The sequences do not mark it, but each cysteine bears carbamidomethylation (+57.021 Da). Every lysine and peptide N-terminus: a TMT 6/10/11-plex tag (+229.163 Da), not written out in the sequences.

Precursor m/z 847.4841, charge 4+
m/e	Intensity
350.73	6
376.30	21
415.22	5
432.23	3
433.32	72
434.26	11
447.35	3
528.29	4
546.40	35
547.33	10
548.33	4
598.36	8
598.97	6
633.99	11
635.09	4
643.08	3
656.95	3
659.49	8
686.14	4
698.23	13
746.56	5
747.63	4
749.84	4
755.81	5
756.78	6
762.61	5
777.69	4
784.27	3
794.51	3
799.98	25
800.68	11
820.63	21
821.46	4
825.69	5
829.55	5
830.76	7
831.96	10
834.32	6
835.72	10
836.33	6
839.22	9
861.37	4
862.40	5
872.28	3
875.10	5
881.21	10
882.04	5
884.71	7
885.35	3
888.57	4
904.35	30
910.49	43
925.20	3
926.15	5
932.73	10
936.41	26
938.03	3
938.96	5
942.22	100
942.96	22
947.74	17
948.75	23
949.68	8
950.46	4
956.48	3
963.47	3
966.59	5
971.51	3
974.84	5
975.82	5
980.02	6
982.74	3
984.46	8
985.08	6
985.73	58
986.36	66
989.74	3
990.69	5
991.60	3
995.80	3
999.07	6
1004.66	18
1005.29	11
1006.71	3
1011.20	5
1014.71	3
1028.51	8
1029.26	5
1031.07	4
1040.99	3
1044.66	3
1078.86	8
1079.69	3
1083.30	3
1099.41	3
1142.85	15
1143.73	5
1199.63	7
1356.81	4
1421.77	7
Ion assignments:
m/z 376.30: y1 +K
m/z 433.32: y2 +G
m/z 546.40: y3 +L
m/z 659.49: y4 +L
m/z 746.56: y5 +S
m/z 990.69: y7 +ED
m/z 910.49: b4
m/z 633.99: b8 2+
m/z 698.23: b9 2+ +Q
m/z 820.63: b11 2+ +NM
m/z 1028.51: b15 2+
m/z 1078.86: b16 2+ +T
m/z 1142.85: b17 2+ +Q
m/z 434.26: y2 isotope
m/z 547.33: y3 isotope
m/z 991.60: y7 isotope
Candidate sequences:
1. KLPLTALAQNMQEASTQLEDSLLGK, probability 0.99
PTMs: only the fixed ones | Formula: C140[13C]12H259N34[15N]3O46S | Mass error: -0.8 ppm | Explained intensity: 28% | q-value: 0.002 | Source protein: Rho GTPase-activating protein 17 (ARHGAP17, Q68EM7) | Taxon: Homo sapiens | Neutral mass: 3385.907 Da | Order not fixed by the main ion series: K1-L4, T5-A8, N10-M11, Q12-S15, E19-D20

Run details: The material is from Homo sapiens. The study used BioID2 proximity labeling in intact cells to find proteins that selectively interact with the GTP-bound (active) form of Gαi1. Biotinylated proteins from cells expressing BioID2-tagged Gαi1 constructs, including a constitutively active mutant, were compared by TMT 10-plex quantitative proteomics. All conditions are multiplexed in one pooled, fractionated sample. The protease used was trypsin. Run on Orbitrap Fusion, fragmented with CID. Expect fragment mass errors of up to 0.5 m/z.